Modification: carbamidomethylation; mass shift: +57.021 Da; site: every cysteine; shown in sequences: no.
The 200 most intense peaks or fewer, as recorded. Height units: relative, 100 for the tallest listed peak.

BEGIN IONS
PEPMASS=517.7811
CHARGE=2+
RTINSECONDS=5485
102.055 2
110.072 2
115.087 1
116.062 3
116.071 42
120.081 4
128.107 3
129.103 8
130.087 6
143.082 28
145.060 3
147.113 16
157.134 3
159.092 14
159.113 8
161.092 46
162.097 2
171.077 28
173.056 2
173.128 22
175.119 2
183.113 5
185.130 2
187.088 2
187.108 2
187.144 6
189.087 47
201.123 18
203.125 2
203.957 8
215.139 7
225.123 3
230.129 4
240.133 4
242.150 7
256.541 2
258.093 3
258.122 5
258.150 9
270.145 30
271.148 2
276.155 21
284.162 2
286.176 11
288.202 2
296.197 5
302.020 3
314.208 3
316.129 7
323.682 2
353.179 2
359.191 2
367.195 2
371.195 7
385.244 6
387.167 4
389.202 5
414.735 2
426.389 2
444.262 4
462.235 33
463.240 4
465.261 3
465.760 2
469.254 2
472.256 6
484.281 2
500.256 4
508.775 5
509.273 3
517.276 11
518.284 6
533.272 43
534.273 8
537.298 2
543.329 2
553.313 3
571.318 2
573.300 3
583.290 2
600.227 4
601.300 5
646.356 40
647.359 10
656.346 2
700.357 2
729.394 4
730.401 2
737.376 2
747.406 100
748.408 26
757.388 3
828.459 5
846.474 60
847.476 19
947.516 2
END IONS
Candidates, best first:
1. STVTLAWEK | 99%
Chemical formula: C47H75N11O15
Monoisotopic mass: 1033.5444 Da
Matched intensity: 77%
Bonds covered: 8 of 8
Order not shown by the fragments: none
Peak labels: 147.113 -> y1 | 276.155 -> y2 | 462.235 -> y3 | 533.272 -> y4 | 646.356 -> y5 | 323.682 -> y5++ | 747.406 -> y6 | 846.474 -> y7 | 947.516 -> y8 | 189.087 -> b2 | 389.202 -> b4 | 129.103 -> y1-H2O | 130.087 -> y1-NH3 | 729.394 -> y6-H2O | 828.459 -> y7-H2O | 414.735 -> y7-H2O++ | 465.261 -> y8-H2O++ | 171.077 -> b2-H2O | 270.145 -> b3-H2O | 371.195 -> b4-H2O | 484.281 -> b5-H2O | 161.092 -> a2 | 508.775 -> prec-H2O++ | 157.134 -> int(LA-CO) | 173.128 -> int(TV-CO) | 183.113 -> int(TV-H2O) | 185.130 -> int(LA) | 187.144 -> int(TL-CO) | 201.123 -> int(TV) | 215.139 -> int(TL) | 230.129 -> int(AW-CO) | 258.122 -> int(AW) | 286.176 -> int(TLA) | 296.197 -> int(VTL-H2O) | 314.208 -> int(VTL) | 316.129 -> int(WE) | 385.244 -> int(VTLA) | 387.167 -> int(AWE) | 472.256 -> int(TLAW) | 102.055 -> immonium E | 159.092 -> immonium W | 162.097 -> a2 isotope | 271.148 -> b3-H2O isotope | 463.240 -> y3 isotope | 465.760 -> y8-H2O++ isotope | 509.273 -> prec-H2O++ isotope | 534.273 -> y4 isotope | 647.359 -> y5 isotope | 730.401 -> y6-H2O isotope | 748.408 -> y6 isotope | 847.476 -> y7 isotope

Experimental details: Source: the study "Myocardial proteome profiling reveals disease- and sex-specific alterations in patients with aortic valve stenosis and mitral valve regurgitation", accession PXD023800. Sample species: Homo sapiens. Experimental condition: run type: pooled QC; method: Q Exactive HF-X, label-free data-dependent acquisition, unfractionated. The protease here was trypsin. Fragmentation mode: HCD.